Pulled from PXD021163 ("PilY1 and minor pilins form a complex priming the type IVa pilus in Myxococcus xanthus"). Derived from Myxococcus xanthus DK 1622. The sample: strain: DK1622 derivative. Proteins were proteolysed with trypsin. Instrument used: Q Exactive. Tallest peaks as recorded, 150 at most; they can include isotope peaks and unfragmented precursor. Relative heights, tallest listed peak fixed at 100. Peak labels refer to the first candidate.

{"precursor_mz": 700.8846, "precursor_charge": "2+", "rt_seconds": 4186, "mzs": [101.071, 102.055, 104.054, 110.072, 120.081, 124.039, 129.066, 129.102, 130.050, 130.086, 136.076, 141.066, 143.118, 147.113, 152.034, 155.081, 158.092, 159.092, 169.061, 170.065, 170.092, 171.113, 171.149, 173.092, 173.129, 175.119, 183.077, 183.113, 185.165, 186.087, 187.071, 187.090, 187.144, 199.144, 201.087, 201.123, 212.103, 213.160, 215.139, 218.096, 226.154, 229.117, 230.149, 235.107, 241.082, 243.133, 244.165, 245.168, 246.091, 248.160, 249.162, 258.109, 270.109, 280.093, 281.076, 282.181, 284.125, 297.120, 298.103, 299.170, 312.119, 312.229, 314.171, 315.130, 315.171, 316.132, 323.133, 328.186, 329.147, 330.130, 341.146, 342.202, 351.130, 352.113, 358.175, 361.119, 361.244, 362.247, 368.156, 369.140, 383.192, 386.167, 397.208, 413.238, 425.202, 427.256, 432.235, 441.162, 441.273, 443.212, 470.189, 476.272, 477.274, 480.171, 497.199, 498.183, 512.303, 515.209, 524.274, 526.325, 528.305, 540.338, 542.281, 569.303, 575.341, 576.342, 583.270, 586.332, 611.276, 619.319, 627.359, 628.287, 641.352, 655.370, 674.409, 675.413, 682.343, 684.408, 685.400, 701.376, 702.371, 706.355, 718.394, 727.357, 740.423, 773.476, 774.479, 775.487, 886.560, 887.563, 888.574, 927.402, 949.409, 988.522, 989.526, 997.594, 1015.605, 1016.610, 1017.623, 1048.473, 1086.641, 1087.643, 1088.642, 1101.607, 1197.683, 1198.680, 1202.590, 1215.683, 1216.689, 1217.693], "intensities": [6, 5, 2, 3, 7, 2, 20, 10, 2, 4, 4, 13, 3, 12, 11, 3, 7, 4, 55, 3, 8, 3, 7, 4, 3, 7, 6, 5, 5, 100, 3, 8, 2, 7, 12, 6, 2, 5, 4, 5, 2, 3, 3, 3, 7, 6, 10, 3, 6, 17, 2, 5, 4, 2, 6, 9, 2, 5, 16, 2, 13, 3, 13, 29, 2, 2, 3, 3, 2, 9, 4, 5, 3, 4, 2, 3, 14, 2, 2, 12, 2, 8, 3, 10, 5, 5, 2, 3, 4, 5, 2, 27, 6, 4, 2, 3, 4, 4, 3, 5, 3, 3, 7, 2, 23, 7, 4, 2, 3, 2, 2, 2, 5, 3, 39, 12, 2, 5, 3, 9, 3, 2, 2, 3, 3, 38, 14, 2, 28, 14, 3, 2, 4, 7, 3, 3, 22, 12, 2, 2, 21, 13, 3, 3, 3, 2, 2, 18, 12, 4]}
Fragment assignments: 147.113 y1 +K | 248.160 y2 +T | 361.244 y3 +L | 476.272 y4 +D | 575.341 y5 +V | 674.409 y6 +V | 773.476 y7 +V | 886.560 y8 +L | 1015.605 y9 +E | 1086.641 y10 +A | 1215.683 y11 +E | 186.087 b2 +GQ | 315.130 b3 +E | 386.167 b4 +A | 515.209 b5 +E | 727.357 b7 +LV | 129.102 y1-H2O | 130.086 y1-NH3 | 230.149 y2-H2O | 997.594 y9-H2O | 1197.683 y11-H2O | 169.061 b2-NH3 | 297.120 b3-H2O | 298.103 b3-NH3 | 368.156 b4-H2O | 369.140 b4-NH3 | 497.199 b5-H2O | 498.183 b5-NH3 | 158.092 a2 | 358.175 a4 | 171.149 internal VV-CO | 173.092 internal EA-CO | 183.077 internal EA-H2O | 185.165 internal LV-CO | 187.144 internal LT-CO | 199.144 internal VV | 201.087 internal EA | 201.123 internal DL-CO | 213.160 internal LV | 215.139 internal LT | 229.117 internal DL | 243.133 internal EL | 258.109 internal QE | 312.119 internal EAE-H2O | 312.229 internal LVV | 314.171 internal AEL | 328.186 internal VDL | 329.147 internal QEA | 330.130 internal EAE | 342.202 internal ELV | 413.238 internal AELV | 427.256 internal VVDL | 441.273 internal ELVV | 443.212 internal EAEL | 101.071 immonium Q | 102.055 immonium E | 170.065 b2-NH3 iso1 | 187.090 b2 iso1 | 249.162 y2 iso1 | 315.171 internal AEL iso1 | 316.132 b3 iso1 | 362.247 y3 iso1 | 477.274 y4 iso1 | 576.342 y5 iso1 | 675.413 y6 iso1 | 774.479 y7 iso1 | 775.487 y7 iso2 | 887.563 y8 iso1 | 888.574 y8 iso2 | 1016.610 y9 iso1 | 1087.643 y10 iso1 | 1088.642 y10 iso2 | 1198.680 y11-H2O iso1 | 1216.689 y11 iso1 | 1217.693 y11 iso2
Proposed peptides:
  GQEAELVVVDLTK [near certain]
Precursor error: -0.9 ppm | Bond coverage: 11 of 12 | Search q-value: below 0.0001 | Order taken from the database: G1-Q2